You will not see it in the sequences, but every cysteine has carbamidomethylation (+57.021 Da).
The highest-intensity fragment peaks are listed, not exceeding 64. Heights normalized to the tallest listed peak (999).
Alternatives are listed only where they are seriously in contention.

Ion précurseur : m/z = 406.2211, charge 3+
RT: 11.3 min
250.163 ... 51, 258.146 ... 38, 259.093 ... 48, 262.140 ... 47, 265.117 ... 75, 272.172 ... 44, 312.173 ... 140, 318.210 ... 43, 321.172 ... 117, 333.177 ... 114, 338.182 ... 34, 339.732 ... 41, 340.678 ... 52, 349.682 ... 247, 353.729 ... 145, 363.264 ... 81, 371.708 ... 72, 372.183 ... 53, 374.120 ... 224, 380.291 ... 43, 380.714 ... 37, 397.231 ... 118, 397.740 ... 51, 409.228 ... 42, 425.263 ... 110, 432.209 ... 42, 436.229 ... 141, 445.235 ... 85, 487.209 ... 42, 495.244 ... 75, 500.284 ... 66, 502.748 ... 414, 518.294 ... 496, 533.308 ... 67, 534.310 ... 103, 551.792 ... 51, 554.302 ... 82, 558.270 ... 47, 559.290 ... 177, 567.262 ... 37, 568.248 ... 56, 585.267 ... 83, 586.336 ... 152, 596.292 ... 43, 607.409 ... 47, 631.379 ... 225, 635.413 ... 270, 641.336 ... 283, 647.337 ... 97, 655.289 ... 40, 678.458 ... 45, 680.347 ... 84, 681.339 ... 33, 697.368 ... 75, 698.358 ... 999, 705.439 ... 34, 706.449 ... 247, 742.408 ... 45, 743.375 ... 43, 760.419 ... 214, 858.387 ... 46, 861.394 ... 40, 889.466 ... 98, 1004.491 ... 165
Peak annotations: y(2) at 262.140 | y(3) at 333.177 | y(5) at 518.294 | y(6) at 631.379 | y(7) at 760.419 | y(7)++ at 380.714 | y(8) at 889.466 | y(8)++ at 445.235 | y(9) at 1004.491 | y(9)++ at 502.748 | y(10)++ at 559.290 | y(5)-H2O at 500.284 | y(7)-H2O at 742.408 | y(7)-H2O++ at 371.708 | y(8)-H2O++ at 436.229 | b(6)-H2O at 681.339 | internal DEE at 374.120
Leading candidate: VIDEEIGKADK (90%)
Molecular formula: C52H89N13O20
Monoisotopic mass: 1215.6347 Da
Precursor error: +5.6 ppm
Share of listed intensity explained: 36%
Bond coverage: 8 of 10
Precursor neutral mass: 1215.641 Da

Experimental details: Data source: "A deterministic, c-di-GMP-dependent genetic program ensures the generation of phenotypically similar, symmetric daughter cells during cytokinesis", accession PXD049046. Biological source: Myxococcus xanthus. Sample details: material: cells; treatment: biotin 100 µM and cephalexin 35 µg/ml; time: 4 h; medium: 1% CTT liquid medium; extract: streptavidin enrichment of biotinylated proteins, on-bead tryptic digest. Proteins were subjected to digestion with trypsin. Spectra from Orbitrap Exploris 480, fragmentation method HCD.